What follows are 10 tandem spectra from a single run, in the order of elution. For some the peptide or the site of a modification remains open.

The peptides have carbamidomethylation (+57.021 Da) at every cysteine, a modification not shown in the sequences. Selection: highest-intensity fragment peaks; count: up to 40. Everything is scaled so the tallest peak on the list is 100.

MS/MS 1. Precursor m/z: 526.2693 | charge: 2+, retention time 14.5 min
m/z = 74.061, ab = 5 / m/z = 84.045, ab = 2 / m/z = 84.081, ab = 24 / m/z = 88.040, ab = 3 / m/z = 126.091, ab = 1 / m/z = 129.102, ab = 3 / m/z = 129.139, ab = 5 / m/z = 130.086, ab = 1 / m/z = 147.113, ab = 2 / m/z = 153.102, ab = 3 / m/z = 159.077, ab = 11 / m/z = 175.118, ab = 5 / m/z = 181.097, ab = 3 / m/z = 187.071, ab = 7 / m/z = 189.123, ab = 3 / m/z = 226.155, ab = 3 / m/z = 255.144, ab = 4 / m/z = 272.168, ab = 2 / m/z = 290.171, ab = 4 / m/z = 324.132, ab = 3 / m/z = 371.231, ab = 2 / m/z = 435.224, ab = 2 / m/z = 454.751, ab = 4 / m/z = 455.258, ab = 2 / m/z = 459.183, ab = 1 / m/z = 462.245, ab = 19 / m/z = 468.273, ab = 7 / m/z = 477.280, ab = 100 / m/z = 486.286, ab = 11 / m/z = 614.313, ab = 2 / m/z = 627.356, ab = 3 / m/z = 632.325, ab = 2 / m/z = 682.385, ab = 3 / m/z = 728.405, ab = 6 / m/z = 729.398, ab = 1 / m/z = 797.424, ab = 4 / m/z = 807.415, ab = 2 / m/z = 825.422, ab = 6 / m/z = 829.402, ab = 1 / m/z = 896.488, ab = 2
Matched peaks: y(1) 175.118 | b(2) 159.077 | b(4) 371.231 | b(5) 468.273 | imm(D) 88.040
Top hit: SAVIPDYMR
Estimated confidence: 0.90
Monoisotopic mass: 1050.5168 Da | Explained intensity: 11% | Backbone bonds with an ion: 4 of 8

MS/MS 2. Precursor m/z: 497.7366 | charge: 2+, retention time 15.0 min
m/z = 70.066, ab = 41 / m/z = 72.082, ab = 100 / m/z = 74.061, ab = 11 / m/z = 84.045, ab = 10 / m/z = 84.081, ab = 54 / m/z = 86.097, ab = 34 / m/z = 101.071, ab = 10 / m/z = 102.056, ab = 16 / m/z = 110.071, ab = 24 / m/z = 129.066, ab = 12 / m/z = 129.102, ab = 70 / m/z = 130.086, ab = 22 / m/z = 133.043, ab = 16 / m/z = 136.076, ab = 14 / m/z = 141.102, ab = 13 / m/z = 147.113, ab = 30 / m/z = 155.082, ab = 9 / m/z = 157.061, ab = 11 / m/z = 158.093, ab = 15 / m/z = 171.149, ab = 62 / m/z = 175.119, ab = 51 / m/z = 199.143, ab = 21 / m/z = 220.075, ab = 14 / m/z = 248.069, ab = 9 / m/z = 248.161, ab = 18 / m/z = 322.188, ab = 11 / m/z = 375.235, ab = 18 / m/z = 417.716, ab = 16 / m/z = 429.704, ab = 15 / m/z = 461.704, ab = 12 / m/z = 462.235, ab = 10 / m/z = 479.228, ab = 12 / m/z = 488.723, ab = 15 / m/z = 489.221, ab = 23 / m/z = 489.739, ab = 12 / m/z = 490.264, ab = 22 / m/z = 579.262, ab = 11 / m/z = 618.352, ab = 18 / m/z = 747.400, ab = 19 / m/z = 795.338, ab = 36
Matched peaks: y(1) 175.119 | y(3) 375.235 | y(4) 490.264 | y(5) 618.352 | y(6) 747.400 | y(7)++ 417.716 | b(2) 248.069 | y(1)-NH3 158.093 | a(1) 133.043 | a(2) 220.075 | prec-H2O++ 488.723 | prec-NH3++ 489.221 | imm(E-H2O) 84.045 | imm(K-NH3) 84.081 | imm(L/I) 86.097 | imm(E) 102.056
Top hit: CSEKDSIR
Estimated confidence: 0.99
Monoisotopic mass: 993.4549 Da | Explained intensity: 37% | Backbone bonds with an ion: 6 of 7

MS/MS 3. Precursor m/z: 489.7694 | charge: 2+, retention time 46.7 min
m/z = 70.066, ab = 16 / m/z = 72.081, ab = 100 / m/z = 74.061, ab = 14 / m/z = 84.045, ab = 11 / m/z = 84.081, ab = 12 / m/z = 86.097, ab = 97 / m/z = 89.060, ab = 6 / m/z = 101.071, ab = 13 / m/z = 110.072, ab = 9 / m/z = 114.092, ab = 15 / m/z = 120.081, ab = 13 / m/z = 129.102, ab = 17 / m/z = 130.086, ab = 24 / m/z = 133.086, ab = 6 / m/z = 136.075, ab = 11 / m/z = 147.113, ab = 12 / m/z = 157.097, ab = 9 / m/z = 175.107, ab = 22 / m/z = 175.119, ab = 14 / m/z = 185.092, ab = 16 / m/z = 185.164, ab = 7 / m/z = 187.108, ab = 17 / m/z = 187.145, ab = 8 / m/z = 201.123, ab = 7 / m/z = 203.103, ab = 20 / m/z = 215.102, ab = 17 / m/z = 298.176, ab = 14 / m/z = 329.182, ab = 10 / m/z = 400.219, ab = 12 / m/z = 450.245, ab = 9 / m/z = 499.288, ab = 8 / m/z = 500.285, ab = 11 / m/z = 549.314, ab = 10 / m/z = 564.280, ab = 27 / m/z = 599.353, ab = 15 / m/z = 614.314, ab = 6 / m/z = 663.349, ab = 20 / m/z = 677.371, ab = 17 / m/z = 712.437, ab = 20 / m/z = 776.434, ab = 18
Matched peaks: y(1) 175.119 | y(4) 564.280 | y(5) 663.349 | y(6) 776.434 | b(2) 203.103 | y(4)-CH4SO 500.285 | y(5)-CH4SO 599.353 | y(6)-CH4SO 712.437 | b(2)-H2O 185.092 | b(3)-H2O 298.176 | a(1) 74.061 | a(2) 175.107 | imm(V) 72.081 | imm(E-H2O) 84.045 | imm(L/I) 86.097
Top hit: TTLVIM[+15.9949]ER
Estimated confidence: 0.99
Monoisotopic mass: 977.5216 Da | Explained intensity: 59% | Backbone bonds with an ion: 4 of 7

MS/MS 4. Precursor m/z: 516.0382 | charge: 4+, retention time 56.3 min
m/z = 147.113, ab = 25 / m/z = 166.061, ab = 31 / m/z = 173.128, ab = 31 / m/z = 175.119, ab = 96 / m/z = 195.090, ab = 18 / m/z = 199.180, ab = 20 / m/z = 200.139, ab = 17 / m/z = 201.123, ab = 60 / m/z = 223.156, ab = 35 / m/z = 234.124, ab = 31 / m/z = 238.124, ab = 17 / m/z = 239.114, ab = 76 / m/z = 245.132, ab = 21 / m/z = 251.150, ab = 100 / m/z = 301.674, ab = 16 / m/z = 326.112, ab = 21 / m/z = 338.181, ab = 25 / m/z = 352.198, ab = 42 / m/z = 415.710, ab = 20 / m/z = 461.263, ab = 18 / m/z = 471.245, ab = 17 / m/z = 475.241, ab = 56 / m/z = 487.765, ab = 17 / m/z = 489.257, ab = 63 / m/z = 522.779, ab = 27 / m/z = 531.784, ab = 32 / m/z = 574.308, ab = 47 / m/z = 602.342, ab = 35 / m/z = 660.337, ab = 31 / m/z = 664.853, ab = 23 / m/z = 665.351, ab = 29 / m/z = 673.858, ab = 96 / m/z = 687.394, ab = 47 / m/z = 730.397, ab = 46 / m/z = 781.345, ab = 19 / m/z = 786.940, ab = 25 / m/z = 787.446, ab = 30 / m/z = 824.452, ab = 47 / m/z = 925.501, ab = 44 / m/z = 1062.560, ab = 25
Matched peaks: y(1) 175.119 | y(2) 338.181 | y(3) 475.241 | y(3)++ 238.124 | y(4) 574.308 | y(5) 687.394 | y(6) 824.452 | y(7) 925.501 | y(8) 1062.560 | y(8)++ 531.784 | y(11)++ 673.858 | y(12)++ 730.397 | y(13)++ 786.940 | y(16)++++ 487.765 | b(2) 251.150 | b(3) 352.198 | b(4) 489.257 | b(4)++ 245.132 | b(5) 602.342 | b(5)++ 301.674 | y(8)-H2O++ 522.779 | y(11)-H2O++ 664.853 | y(11)-NH3++ 665.351 | b(4)-H2O 471.245 | a(2) 223.156 | a(4) 461.263 | int. HT 239.114 | y(13)++ iso1 787.446
Top hit: LHTHLIGNIHTHLVHYR
Estimated confidence: 0.99
Monoisotopic mass: 2060.1180 Da | Explained intensity: 78% | Backbone bonds with an ion: 14 of 16

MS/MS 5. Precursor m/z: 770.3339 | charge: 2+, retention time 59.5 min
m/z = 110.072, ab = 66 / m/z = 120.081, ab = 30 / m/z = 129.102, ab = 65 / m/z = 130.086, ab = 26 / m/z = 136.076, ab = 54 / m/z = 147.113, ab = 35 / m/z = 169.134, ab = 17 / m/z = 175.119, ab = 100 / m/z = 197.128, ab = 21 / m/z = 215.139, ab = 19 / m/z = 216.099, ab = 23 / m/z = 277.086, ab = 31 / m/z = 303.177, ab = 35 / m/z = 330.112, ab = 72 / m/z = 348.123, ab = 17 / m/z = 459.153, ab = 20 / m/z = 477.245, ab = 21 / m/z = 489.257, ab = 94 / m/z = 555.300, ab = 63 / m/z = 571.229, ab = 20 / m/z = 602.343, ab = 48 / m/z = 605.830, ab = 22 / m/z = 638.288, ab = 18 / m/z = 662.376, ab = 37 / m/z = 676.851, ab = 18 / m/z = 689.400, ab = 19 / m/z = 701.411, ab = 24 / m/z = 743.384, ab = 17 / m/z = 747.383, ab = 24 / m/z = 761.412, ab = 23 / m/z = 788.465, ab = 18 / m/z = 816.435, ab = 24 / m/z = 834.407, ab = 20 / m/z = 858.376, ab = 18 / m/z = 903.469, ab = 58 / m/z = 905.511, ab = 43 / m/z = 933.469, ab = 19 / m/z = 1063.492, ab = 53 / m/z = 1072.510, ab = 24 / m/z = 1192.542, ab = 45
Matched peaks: y(1) 175.119 | y(2) 303.177 | y(3) 489.257 | y(4) 602.343 | y(5) 701.411 | y(6) 816.435 | y(7) 903.469 | y(8) 1063.492 | y(9) 1192.542 | b(3) 348.123 | b(3)-H2O 330.112 | b(4)-H2O 459.153 | int. M[+15.9949]E 277.086
Top hit: EAM[+15.9949]ECSDVIWQR
Estimated confidence: 0.99
Monoisotopic mass: 1538.6494 Da | Explained intensity: 44% | Backbone bonds with an ion: 9 of 11

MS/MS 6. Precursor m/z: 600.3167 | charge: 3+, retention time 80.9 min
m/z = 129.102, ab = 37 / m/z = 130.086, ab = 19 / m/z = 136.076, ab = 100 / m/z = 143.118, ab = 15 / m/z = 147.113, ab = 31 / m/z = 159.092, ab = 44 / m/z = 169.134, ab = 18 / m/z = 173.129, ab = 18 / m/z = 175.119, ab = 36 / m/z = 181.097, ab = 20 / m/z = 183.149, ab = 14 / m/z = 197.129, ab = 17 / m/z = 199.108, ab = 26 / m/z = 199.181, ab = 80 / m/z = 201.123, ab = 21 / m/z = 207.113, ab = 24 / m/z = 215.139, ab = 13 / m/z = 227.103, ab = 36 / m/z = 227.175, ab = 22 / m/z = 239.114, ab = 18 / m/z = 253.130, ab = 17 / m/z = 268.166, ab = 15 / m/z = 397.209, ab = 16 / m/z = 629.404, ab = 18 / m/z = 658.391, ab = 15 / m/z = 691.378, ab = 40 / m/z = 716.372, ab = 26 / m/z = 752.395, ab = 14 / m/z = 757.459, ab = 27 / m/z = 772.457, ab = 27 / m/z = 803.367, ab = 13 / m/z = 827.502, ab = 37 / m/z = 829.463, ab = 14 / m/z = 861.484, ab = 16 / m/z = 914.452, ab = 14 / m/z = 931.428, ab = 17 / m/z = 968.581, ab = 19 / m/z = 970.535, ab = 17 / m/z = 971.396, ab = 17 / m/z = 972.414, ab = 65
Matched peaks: y(1) 147.113 | y(7) 752.395 | b(6) 716.372 | b(7) 829.463 | y(1)-H2O 129.102 | y(1)-NH3 130.086 | imm(Y) 136.076
Top hit: RPDLYALAM[+15.9949]GYSGQLK
Estimated confidence: 0.90
Monoisotopic mass: 1797.9084 Da | Explained intensity: 23% | Backbone bonds with an ion: 4 of 15

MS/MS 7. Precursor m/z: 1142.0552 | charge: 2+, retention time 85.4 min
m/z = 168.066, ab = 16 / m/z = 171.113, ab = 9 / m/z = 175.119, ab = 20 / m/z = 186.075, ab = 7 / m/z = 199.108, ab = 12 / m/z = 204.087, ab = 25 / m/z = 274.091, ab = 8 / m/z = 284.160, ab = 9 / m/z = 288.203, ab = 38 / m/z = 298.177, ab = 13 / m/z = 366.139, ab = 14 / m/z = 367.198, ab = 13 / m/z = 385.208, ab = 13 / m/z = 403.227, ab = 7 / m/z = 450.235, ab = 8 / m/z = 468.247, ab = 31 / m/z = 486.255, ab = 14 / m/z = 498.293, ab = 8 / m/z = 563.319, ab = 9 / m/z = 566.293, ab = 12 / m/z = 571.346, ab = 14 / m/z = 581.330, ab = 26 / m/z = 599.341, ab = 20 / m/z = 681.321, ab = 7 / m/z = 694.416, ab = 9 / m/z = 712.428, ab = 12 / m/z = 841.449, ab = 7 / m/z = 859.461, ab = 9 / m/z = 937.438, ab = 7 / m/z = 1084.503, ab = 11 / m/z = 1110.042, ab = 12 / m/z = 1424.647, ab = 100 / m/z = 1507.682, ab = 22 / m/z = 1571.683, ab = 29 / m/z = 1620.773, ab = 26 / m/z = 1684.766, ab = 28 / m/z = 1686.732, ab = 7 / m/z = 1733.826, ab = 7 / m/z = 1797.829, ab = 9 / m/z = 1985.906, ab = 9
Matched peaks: y(1) 175.119 | y(2) 288.203 | y(3) 403.227 | y(4) 566.293 | y(5) 681.321 | y(7) 937.438 | y(8) 1084.503 | y(11) 1424.647 | y(12) 1571.683 | y(13) 1684.766 | b(2) 199.108 | b(3) 298.177 | b(4) 385.208 | b(5) 486.255 | b(6) 599.341 | b(7) 712.428 | b(8) 859.461 | y(12)-CH4SO 1507.682 | y(13)-CH4SO 1620.773 | b(4)-H2O 367.198 | b(5)-H2O 468.247 | b(6)-H2O 581.330 | b(7)-H2O 694.416 | b(8)-H2O 841.449 | a(2) 171.113 | a(6) 571.346 | int. PVS 284.160 | int. PVSTI 498.293
Top hit: TPVSTIIM[+15.9949]PNEFQQDYDIR
Estimated confidence: 0.99
Monoisotopic mass: 2282.0889 Da | Explained intensity: 80% | Backbone bonds with an ion: 14 of 18

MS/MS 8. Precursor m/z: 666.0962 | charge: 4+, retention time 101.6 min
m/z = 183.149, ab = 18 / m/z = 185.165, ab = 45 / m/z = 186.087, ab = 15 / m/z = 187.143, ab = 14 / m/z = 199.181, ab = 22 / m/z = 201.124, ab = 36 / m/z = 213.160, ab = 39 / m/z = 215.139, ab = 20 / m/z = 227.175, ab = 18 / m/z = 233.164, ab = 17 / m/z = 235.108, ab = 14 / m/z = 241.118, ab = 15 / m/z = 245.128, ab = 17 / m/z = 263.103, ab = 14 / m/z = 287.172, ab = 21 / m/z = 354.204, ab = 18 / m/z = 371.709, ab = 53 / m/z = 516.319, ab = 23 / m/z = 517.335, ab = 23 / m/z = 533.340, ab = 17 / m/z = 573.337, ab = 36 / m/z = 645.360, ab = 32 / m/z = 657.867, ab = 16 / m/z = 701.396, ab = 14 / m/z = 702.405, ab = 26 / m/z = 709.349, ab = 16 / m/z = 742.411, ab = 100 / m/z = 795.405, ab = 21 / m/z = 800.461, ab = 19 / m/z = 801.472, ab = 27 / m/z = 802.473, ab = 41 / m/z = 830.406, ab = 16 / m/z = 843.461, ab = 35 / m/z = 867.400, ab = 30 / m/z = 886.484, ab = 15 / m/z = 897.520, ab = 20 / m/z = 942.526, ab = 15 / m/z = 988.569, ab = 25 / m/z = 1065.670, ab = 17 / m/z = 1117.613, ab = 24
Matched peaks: y(4) 516.319 | y(5) 645.360 | y(6) 742.411 | y(6)++ 371.709 | y(7) 843.461 | y(8) 942.526
Top hit: QDEWIKFDDDKVSIVTPEDILR
Estimated confidence: 0.60

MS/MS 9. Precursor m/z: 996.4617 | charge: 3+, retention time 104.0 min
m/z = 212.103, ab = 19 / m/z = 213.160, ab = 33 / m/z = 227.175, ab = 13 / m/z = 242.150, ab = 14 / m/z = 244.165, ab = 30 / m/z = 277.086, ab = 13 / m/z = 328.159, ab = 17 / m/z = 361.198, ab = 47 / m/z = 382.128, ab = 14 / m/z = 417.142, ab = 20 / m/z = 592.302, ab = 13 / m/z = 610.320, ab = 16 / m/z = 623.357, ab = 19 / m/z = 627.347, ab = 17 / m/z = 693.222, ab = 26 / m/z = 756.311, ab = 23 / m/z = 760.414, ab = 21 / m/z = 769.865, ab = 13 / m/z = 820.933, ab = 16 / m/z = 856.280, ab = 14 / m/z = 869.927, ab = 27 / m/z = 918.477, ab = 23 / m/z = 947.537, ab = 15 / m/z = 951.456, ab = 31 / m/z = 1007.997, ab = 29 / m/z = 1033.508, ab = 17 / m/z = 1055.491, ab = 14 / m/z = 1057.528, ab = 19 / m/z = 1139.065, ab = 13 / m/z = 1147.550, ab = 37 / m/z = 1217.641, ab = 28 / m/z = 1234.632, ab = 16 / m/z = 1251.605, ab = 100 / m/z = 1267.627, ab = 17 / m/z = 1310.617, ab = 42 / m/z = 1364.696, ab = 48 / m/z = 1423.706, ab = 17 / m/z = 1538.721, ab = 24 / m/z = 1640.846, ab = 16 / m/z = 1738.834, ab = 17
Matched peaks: y(5) 623.357 | y(6) 760.414 | y(8) 918.477 | y(9) 1033.508 | y(10) 1147.550 | y(11) 1310.617 | y(12) 1423.706 | y(13) 1538.721 | y(13)++ 769.865 | y(15) 1738.834 | y(15)++ 869.927 | y(16)++ 951.456 | y(17)++ 1007.997 | y(18)++ 1057.528 | y(19)++ 1139.065 | b(4)-H2O 417.142 | b(6)-H2O 693.222 | b(7)-H2O 856.280 | int. VL 213.160 | int. M[+15.9949]E 277.086
Top hit: EASM[+15.9949]M[+15.9949]EYVLYSLDLYNDSAHYALTR
Estimated confidence: 0.99
Monoisotopic mass: 2986.3365 Da | Explained intensity: 48% | Backbone bonds with an ion: 13 of 24

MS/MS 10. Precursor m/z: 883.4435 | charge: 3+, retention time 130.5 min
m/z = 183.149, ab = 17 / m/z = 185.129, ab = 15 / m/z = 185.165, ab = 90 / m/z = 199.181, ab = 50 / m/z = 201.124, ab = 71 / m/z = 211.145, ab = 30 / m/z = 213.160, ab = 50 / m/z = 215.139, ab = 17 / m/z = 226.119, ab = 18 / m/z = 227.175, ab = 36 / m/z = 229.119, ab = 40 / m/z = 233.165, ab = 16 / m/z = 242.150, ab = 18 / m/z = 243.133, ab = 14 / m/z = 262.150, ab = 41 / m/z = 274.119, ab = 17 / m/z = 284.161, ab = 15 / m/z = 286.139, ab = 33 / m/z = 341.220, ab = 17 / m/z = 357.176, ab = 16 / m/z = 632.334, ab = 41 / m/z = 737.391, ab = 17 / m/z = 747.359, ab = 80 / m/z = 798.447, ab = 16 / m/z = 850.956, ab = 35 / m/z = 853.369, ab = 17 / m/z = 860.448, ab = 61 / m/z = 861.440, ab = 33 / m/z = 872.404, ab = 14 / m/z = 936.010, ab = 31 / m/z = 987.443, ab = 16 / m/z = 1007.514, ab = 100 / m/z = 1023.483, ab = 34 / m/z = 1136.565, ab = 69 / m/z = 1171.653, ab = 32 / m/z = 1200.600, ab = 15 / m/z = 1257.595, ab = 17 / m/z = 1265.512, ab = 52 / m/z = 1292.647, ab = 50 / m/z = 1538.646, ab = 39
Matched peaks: y(2) 262.150 | y(5) 632.334 | y(6) 747.359 | y(7) 860.448 | y(8) 1007.514 | y(9) 1136.565 | y(11) 1292.647 | b(2) 201.124 | b(12) 1257.595 | b(3)-H2O 284.161 | int. GVE 286.139 | int. IDQ 357.176
Top hit: SLTLGYM[+15.9949]AEAFGVGVEFIDQELSR
Estimated confidence: 0.90
Monoisotopic mass: 2647.2840 Da | Explained intensity: 43% | Backbone bonds with an ion: 9 of 23

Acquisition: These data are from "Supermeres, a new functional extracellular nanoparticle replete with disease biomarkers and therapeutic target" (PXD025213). The sample is from Homo sapiens. The enzyme used for digestion was trypsin. The instrument in this experiment was Q Exactive Plus; ions were fragmented by HCD.